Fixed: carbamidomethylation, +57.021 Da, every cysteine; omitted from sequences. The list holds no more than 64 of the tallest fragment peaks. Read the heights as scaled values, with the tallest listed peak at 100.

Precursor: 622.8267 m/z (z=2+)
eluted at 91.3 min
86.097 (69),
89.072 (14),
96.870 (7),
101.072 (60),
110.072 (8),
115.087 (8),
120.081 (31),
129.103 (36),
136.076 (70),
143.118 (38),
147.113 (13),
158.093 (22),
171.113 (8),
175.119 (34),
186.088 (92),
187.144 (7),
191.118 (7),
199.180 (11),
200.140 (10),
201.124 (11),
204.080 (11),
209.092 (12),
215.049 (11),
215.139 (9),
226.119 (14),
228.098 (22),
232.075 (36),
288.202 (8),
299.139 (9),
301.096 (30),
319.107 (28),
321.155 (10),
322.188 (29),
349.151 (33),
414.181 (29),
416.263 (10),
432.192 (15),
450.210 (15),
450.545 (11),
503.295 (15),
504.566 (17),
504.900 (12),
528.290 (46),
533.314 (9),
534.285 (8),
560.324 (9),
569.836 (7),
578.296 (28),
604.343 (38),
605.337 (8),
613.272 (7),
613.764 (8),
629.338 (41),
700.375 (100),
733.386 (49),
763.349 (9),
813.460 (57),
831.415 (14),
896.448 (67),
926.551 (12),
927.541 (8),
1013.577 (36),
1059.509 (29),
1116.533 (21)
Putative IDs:
1. ACSLIATPAGQR (high, 99%)
Theoretical neutral mass: 1243.6343 Da
Mass error: +3.6 ppm
Share of listed intensity explained: 43%
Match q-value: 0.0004
Measured neutral mass: 1243.639 Da
Residues the ladder does not order: A1-C2, P8-Q11
Peak labels:
86.097 (69) immonium L/I,
89.072 (14) ?,
96.870 (7) ?,
101.072 (60) immonium Q,
110.072 (8) ?,
115.087 (8) ?,
120.081 (31) ?,
129.103 (36) ?,
136.076 (70) ?,
143.118 (38) ?,
147.113 (13) ?,
158.093 (22) y(1)-NH3,
171.113 (8) ?,
175.119 (34) y(1),
186.088 (92) ?,
187.144 (7) ?,
191.118 (7) ?,
199.180 (11) ?,
200.140 (10) ?,
201.124 (11) ?,
204.080 (11) a(2),
209.092 (12) ?,
215.049 (11) ?,
215.139 (9) ?,
226.119 (14) PAG internal,
228.098 (22) ?,
232.075 (36) b(2),
288.202 (8) ?,
299.139 (9) ?,
301.096 (30) b(3)-H2O,
319.107 (28) b(3),
321.155 (10) ?,
322.188 (29) ?,
349.151 (33) ?,
414.181 (29) b(4)-H2O,
416.263 (10) ?,
432.192 (15) b(4),
450.210 (15) ?,
450.545 (11) ?,
503.295 (15) ?,
504.566 (17) ?,
504.900 (12) ?,
528.290 (46) y(5),
533.314 (9) ?,
534.285 (8) ?,
560.324 (9) ?,
569.836 (7) ?,
578.296 (28) y(11)-H2O++,
604.343 (38) ?,
605.337 (8) ?,
613.272 (7) ?,
613.764 (8) ?,
629.338 (41) y(6),
700.375 (100) y(7),
733.386 (49) ?,
763.349 (9) ?,
813.460 (57) y(8),
831.415 (14) ?,
896.448 (67) ?,
926.551 (12) y(9),
927.541 (8) ?,
1013.577 (36) y(10),
1059.509 (29) ?,
1116.533 (21) ?

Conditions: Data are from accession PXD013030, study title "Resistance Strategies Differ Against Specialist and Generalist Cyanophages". Digested with trypsin. Acquisition: HCD on Q Exactive.